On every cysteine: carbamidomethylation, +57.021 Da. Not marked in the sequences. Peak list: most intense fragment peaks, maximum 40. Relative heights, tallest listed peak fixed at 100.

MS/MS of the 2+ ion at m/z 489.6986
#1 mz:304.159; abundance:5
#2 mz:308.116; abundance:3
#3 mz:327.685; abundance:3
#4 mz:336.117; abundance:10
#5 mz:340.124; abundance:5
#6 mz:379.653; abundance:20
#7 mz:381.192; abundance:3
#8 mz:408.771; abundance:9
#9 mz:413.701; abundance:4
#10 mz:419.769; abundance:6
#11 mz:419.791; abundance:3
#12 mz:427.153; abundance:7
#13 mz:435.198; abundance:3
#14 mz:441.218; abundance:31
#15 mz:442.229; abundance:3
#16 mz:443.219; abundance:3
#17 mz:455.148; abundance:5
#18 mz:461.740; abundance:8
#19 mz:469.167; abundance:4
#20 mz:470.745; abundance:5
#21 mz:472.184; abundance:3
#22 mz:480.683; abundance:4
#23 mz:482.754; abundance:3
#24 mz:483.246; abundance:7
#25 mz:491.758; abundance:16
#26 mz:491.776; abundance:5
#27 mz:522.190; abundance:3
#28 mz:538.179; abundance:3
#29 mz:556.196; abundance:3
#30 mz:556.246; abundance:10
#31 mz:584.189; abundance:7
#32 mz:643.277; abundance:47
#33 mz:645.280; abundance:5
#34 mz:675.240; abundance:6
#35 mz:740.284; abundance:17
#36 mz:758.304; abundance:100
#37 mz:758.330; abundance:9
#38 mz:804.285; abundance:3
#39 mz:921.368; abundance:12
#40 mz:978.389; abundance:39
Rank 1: GYDSDHER
How sure: secure
Modifications: none
Elemental formula: C39H55N13O17
Intensity explained: 72%
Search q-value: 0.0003
Neutral mass: 977.383 Da
Order taken from the database: none
Assignments:
304.16,y2
336.12,b3
340.12,SDH internal
379.65,y6 2+
441.22,y3
455.15,DSDH internal
469.17,SDHE internal
538.18,b5
556.25,y4
643.28,y5
675.24,b6
740.28,y6-H2O
758.30,y6
804.29,b7
921.37,y7
978.39,parent

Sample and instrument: Sample origin: Caulobacter vibrioides NA1000. Sample conditions: strain: NA1000; medium: PYE. The peptides come from proteins digested with trypsin. The mass spectrometer was timsTOF Pro.